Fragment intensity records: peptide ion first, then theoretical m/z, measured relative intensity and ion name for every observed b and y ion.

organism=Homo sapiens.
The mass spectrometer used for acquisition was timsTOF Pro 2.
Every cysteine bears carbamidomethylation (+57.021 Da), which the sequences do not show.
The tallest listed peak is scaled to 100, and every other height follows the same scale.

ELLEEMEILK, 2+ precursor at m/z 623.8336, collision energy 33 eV
243.134	31	b2
260.197	23	y2
356.218	24	b3
373.281	40	y3
485.261	28	b4
502.324	3	y4
614.303	10	b5
633.364	39	y5
745.344	4	b6
762.407	100	y6
874.386	20	b7
891.449	100	y7
1004.533	59	y8
1117.617	3	y9

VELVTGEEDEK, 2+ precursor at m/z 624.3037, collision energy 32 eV
229.118	49	b2
342.202	54	b3
391.182	7	y3
441.271	12	b4
520.225	28	y4
542.318	10	b5
649.268	21	y5
706.289	29	y6
728.383	6	b7
807.337	100	y7
906.405	96	y8
1019.489	61	y9
1148.532	12	y10

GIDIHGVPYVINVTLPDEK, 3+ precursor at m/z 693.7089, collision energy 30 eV
276.155	5	y2
391.182	14	y3
395.216	15	b8^2
476.748	11	b9^2
488.235	31	y4
514.785	21	y9^2
526.282	22	b10^2
536.283	12	b5
582.824	28	b11^2
593.304	17	b6
601.319	35	y5
639.846	23	b12^2
689.380	23	b13^2
692.373	57	b7
694.377	20	y12^2
702.367	100	y6
739.904	20	b14^2
789.425	3	b8
801.435	42	y7
897.493	13	y16^2
902.486	18	b17^2
915.478	39	y8
952.489	30	b9
1011.549	3	y18^2
1028.562	16	y9
1051.557	33	b10
1127.631	9	y10
1164.641	19	b11
1278.684	11	b12

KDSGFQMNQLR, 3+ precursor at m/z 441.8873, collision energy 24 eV
388.183	20	b4
416.262	35	y3
518.729	30	b9^2
530.305	100	y4
535.251	37	b5
661.345	69	y5
663.310	35	b6
789.404	19	y6
794.350	9	b7

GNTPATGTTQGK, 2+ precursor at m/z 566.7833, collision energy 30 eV
204.134	13	y2
273.119	33	b3
332.193	12	y3
433.241	17	y4
441.209	2	b5
534.288	15	y5
591.310	21	y6
599.278	21	b7
692.357	12	y7
763.394	20	y8
801.374	20	b9
860.447	100	y9
961.495	18	y10

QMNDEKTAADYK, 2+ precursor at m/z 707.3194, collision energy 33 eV
310.176	93	y2
374.149	64	b3
425.203	34	y3
567.277	48	y5
618.219	63	b5
668.325	49	y6
796.420	47	y7
918.399	13	b8
925.463	100	y8
989.436	27	b9
1040.490	37	y9
1104.463	49	b10
1154.532	52	y10
1267.526	12	b11